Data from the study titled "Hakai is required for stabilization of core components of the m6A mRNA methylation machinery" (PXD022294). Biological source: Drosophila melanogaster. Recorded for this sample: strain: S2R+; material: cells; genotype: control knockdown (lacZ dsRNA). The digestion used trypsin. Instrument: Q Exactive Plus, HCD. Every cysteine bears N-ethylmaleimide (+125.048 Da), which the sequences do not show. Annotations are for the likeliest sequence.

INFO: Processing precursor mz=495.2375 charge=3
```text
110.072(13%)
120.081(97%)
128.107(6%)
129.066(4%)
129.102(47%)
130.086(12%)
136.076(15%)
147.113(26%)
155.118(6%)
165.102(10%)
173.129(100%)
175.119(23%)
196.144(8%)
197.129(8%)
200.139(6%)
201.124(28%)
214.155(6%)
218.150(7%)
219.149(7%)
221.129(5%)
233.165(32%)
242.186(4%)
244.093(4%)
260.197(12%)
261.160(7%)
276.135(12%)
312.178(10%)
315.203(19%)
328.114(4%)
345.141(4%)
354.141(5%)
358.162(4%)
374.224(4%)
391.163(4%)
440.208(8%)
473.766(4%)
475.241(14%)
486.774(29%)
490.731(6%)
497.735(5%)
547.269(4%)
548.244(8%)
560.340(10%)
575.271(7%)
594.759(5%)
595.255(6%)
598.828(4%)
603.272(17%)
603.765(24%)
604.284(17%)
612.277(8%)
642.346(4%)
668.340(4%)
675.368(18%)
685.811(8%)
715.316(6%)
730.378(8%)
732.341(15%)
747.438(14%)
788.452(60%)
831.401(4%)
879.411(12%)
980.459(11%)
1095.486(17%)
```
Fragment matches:
175.12,y1 +R
312.18,y2 +H
475.24,y3 +Y
604.28,y4 +E
732.34,y5 +Q
879.41,y6 +F
440.21,y6++
980.46,y7 +T
490.73,y7++
1095.49,y8 +D
548.24,y8++
612.28,y9++ +Q
685.81,y10++ +F
261.16,b2 +IF
715.32,y5-NH3
358.16,y5-NH3++
603.27,y9-H2O++
603.77,y9-NH3++
233.17,a2
244.09,internal-QD
276.14,internal-FQ
345.14,internal-QDT
391.16,internal-FQD
110.07,imm. H
120.08,imm. F
136.08,imm. Y
Assignment: IFQDTFQEYHR (99%)
Precursor error: +1.0 ppm | Explained intensity: 43% | Bonds covered: 10 of 10 | Source protein: Muscle-specific protein 300 kDa (Msp300, M9MRD1) | Protein's organism: Drosophila melanogaster | Precursor neutral mass: 1482.691 Da | Residues the ladder does not order: none